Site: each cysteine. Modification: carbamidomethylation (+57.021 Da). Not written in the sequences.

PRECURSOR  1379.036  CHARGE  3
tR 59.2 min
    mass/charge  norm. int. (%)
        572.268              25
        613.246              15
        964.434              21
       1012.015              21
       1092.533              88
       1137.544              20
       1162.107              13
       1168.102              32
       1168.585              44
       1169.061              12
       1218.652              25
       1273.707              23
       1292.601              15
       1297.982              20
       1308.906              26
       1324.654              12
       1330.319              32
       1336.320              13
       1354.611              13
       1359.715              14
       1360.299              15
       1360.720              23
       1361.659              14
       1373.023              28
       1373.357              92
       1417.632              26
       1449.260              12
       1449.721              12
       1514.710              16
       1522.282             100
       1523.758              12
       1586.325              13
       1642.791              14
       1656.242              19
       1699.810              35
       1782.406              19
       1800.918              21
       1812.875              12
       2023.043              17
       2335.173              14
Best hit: KDVNDTGSFKPPEVASKPSGAPIIGPKPTSQNQFSEHDK, probability 90%
Modified residues: none
Backbone bonds with an ion: 10 of 38
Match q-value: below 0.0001
Protein match: Tight junction protein 1 (TJP1, Q07157)
Location: 1283-1321
Protein's organism: Homo sapiens
Order not shown by the fragments: K1-D5, T6-F9, P11-E13, V14-K17, P18-A21, P22-I23, P26-K27, P28-K39
Peaks accounted for: 1522.28 is y29++ | 1373.36 is parent-NH3+++ | 1092.53 is b10 | 1699.81 is y15 | 1168.10 is y22++ | 1373.02 is parent-H2O+++ | 1417.63 is y12 | 572.27 is b5 | 1218.65 is b24++ | 1360.72 is y26++ | 964.43 is b9 | 1012.02 is y18++ | 1800.92 is b17 | 1782.41 is y34++ | 2023.04 is y18 | 1642.79 is y14 | 2335.17 is y22 | 1359.72 is b27++ | 1586.33 is y30++ | 1162.11 is b23++ | 1812.88 is y16

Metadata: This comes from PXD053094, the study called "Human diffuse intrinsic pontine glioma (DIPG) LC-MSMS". The sample was sourced from Homo sapiens. Sample details: material: anti-Flag immunoprecipitate from whole-cell lysate; extract: Flag affinity pull-down, SDS-PAGE gel bands. Protease used: trypsin. Instrument: Q Exactive HF (fragmentation by HCD).